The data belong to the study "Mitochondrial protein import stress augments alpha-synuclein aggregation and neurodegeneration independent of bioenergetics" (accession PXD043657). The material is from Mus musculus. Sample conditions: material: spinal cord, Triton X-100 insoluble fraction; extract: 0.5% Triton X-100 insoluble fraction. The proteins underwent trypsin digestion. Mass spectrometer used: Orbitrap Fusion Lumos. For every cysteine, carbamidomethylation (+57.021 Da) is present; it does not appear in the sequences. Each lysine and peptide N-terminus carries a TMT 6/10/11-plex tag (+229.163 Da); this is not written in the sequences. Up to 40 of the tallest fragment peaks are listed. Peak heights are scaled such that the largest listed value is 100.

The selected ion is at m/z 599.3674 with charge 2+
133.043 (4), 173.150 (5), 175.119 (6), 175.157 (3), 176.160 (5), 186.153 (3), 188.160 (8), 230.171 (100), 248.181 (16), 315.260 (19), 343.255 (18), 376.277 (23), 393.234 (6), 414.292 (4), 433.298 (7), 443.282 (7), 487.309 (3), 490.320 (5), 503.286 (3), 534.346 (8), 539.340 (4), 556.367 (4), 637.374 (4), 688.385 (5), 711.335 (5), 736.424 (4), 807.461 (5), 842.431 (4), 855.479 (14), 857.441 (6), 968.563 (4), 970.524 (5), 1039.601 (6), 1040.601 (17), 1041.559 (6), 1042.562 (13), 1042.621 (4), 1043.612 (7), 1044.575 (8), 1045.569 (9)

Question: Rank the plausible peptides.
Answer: IYSASAK, 0.90

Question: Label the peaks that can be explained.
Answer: 230.171 = tag ion, 315.260 = a1, 343.255 = b1, 376.277 = y1, 534.346 = y3, 855.479 = y6